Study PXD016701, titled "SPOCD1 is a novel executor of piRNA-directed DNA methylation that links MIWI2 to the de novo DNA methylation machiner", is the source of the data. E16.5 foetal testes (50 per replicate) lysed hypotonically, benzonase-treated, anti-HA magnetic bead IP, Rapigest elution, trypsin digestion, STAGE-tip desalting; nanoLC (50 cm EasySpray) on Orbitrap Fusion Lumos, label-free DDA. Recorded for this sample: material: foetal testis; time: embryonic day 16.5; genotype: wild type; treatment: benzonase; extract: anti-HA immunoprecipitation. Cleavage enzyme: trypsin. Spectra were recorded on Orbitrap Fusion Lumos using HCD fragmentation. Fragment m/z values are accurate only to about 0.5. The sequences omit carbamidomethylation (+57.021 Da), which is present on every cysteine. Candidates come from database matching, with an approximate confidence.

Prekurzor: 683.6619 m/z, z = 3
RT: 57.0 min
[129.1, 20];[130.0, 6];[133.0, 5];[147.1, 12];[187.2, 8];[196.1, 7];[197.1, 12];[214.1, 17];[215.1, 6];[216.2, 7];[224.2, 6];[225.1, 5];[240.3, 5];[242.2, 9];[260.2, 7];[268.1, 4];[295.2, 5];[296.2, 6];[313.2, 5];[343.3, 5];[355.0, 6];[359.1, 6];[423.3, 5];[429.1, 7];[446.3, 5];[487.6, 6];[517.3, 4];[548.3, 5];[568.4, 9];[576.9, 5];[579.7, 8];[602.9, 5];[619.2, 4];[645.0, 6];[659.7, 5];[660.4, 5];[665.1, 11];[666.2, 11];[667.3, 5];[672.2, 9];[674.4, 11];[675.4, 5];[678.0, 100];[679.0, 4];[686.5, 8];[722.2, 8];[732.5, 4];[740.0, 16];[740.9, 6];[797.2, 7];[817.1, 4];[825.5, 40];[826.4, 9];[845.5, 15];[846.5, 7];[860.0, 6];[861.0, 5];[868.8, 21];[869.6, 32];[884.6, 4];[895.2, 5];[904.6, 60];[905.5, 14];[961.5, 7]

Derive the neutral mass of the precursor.
Take the m/z, subtract 1.00728, multiply what remains by 3, and you get 2047.964 Da.

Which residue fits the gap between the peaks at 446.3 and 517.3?
Observed 71.0, residue mass 71.0, matched to alanine (A).

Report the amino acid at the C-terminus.
That is lysine (K).

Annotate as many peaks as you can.
m/z 147.1: y1
m/z 260.2: y2
m/z 359.1: y3
m/z 446.3: y4
m/z 517.3: y5
m/z 845.5: y8
m/z 740.0: y13²⁺
m/z 825.5: y15²⁺
m/z 868.8: y16²⁺
m/z 579.7: y16³⁺
m/z 904.6: y17²⁺
m/z 242.2: b2
m/z 313.2: b3
m/z 602.9: b11²⁺
m/z 129.1: y1-H2O
m/z 296.2: b3-NH3
m/z 214.1: a2
m/z 678.0: parent-H2O³⁺
m/z 846.5: y8+i

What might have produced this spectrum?
1. QLASGNCSEEKCPAASVLK, 0.99